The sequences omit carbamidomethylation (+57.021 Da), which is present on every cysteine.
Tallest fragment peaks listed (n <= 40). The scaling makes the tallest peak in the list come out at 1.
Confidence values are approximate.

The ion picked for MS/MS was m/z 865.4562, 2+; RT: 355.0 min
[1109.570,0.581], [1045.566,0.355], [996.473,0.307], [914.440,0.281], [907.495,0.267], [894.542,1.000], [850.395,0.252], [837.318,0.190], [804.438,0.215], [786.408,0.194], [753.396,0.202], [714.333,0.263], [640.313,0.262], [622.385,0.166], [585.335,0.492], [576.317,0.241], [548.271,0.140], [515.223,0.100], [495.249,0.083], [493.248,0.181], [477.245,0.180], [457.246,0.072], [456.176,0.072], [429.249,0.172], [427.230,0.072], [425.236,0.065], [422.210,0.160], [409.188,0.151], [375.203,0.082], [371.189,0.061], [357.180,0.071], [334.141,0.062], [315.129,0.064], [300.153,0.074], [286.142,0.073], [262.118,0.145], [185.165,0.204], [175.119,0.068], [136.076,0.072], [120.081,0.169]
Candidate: VIFNFLQDLFAM[+15.9949]QK, probability 0.90
Modifications: oxidation on M12 | Calculated monoisotopic mass: 1728.8909 Da | Mass error: +4.0 ppm | Protein: TPR domain-containing protein (BN1205_015880, B9Q5A1) | Taxon: Toxoplasma gondii | Measured neutral mass: 1728.898 Da | Residues whose order the peaks leave open: V1-F5, Q7-D8, M12-K14
Fragment assignments: 422.210 [y3 +M[+15.9949]QK], 493.248 [y4 +A], 640.313 [y5 +F], 753.396 [y6 +L], 996.473 [y8 +QD], 1109.570 [y9 +L], 429.249 [y4-CH4SO], 576.317 [y5-CH4SO], 1045.566 [y9-CH4SO], 457.246 [b4-NH3], 185.165 [a2], 357.180 [int LQD], 375.203 [int IFN], 409.188 [int FNF], 120.081 [immonium F]

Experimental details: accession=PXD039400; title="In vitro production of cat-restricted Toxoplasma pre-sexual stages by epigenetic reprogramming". The study's record names Homo sapiens and Toxoplasma gondii RH. Digestion was done with trypsin. Mass spectrometer used: Q Exactive HF.